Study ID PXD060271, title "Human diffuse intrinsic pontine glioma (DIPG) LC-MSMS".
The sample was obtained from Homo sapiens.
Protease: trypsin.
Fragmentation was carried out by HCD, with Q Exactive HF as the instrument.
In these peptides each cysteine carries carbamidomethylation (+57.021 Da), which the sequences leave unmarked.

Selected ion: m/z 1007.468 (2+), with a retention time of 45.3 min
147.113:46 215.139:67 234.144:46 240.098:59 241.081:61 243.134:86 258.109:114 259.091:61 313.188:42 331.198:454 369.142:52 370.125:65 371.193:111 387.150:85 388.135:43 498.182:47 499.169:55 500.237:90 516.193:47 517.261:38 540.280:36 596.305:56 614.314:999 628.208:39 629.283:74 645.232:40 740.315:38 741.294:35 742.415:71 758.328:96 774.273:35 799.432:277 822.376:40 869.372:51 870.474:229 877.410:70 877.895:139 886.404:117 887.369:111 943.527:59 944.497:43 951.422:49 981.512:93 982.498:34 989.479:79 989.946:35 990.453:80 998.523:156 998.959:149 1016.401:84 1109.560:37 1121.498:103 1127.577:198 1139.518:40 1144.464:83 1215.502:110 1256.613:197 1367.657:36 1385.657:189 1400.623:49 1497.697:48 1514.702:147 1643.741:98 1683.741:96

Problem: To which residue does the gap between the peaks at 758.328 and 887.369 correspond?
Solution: Between the peaks lies a gap of 129.041, matching glutamate (E), for which the residue mass is 129.043.

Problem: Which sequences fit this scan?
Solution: LEQEEEEEQAGKPGEPSK, firm, 99%

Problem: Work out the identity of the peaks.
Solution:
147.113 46 y1
215.139 67 a2
234.144 46 y2
240.098 59 internal EQ-H2O
241.081 61 internal EE-H2O
243.134 86 b2
258.109 114 internal EQ
259.091 61 internal EE
313.188 42 y3-H2O
331.198 454 y3
369.142 52 internal EQE-H2O
370.125 65 internal EEE-H2O
371.193 111 b3
387.150 85 internal EQE
388.135 43 internal EEE
498.182 47 ?
499.169 55 ?
500.237 90 b4
516.193 47 internal EQEE
517.261 38 y5
540.280 36 ?
596.305 56 y6-H2O
614.314 999 y6
628.208 39 ?
629.283 74 b5
645.232 40 ?
740.315 38 b6-H2O
741.294 35 b6-NH3
742.415 71 y7
758.328 96 b6
774.273 35 ?
799.432 277 y8
822.376 40 y15 2+
869.372 51 ?
870.474 229 y9
877.410 70 y16-H2O 2+
877.895 139 y16-NH3 2+
886.404 117 y16 2+
887.369 111 b7
943.527 59 ?
944.497 43 ?
951.422 49 ?
981.512 93 y10-NH3
982.498 34 ?
989.479 79 ?
989.946 35 ?
990.453 80 ?
998.523 156 y10
998.959 149 p-NH3 2+
1016.401 84 b8
1109.560 37 y11-H2O
1121.498 103 ?
1127.577 198 y11
1139.518 40 ?
1144.464 83 b9
1215.502 110 b10
1256.613 197 y12
1367.657 36 y13-H2O
1385.657 189 y13
1400.623 49 b12
1497.697 48 ?
1514.702 147 y14
1643.741 98 y15
1683.741 96 b15

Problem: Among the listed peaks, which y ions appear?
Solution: y1, y2, y3, y5, y6, y7, y8, y9, y10, y11, y12, y13, y14, y15 and y16.

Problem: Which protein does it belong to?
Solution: Serrate RNA effector molecule homolog (SRRT, Q9BXP5), residues 268 to 285.

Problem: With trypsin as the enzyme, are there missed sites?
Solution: None.